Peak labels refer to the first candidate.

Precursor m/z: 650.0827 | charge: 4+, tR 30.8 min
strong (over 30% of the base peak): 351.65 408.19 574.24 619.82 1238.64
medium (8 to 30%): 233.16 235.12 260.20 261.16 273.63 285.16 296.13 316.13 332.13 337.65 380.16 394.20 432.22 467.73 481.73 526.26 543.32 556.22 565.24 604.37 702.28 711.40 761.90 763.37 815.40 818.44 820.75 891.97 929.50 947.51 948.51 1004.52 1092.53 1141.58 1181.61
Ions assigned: 233.16 [int LF-CO] | 235.12 [b2] | 260.20 [y2] | 261.16 [int LF] | 285.16 [int IGN] | 332.13 [b3-H2O] | 351.65 [b6 2+] | 408.19 [b7 2+] | 432.22 [int FIGN] | 481.73 [b8 2+] | 556.22 [b5-H2O] | 565.24 [int PDSHQ] | 574.24 [b5] | 604.37 [y5] | 619.82 [y10 2+] | 761.90 [y13 2+] | 763.37 [int PH[Carbamidomethyl]EVDK] | 818.44 [y14 2+] | 820.75 [y21 3+] | 891.97 [y15 2+] | 947.51 [y8] | 948.51 [y16 2+] | 1141.58 [y9] | 1238.64 [y10]
Potential peptides:
- HPDSHQLFIGNLPH[Carbamidomethyl]EVDKSELK	0.50
- HPDSHQLFIGNLPHEVD[Carbamidomethyl]KSELK	0.15
- HPDSHQLFIGNLPHE[Carbamidomethyl]VDKSELK	0.10

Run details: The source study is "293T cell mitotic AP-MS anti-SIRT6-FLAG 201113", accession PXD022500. This one is from Homo sapiens. The study asks how SIRT6 and the anaphase-promoting complex (APC/C) regulate each other during mitosis. HEK293T cells stably expressing FLAG-tagged SIRT6 or an empty vector were arrested in mitosis with paclitaxel, and anti-FLAG immunoprecipitates were analysed by affinity purification mass spectrometry to find SIRT6 interaction partners. Sample details: strain: HEK293T; material: cells; treatment: paclitaxel (mitotic arrest); time: mitosis; medium: DMEM with 10% fetal bovine serum; extract: anti-FLAG immunoprecipitation, in-gel digest. Proteolysis: trypsin. Setup: Q Exactive HF, HCD.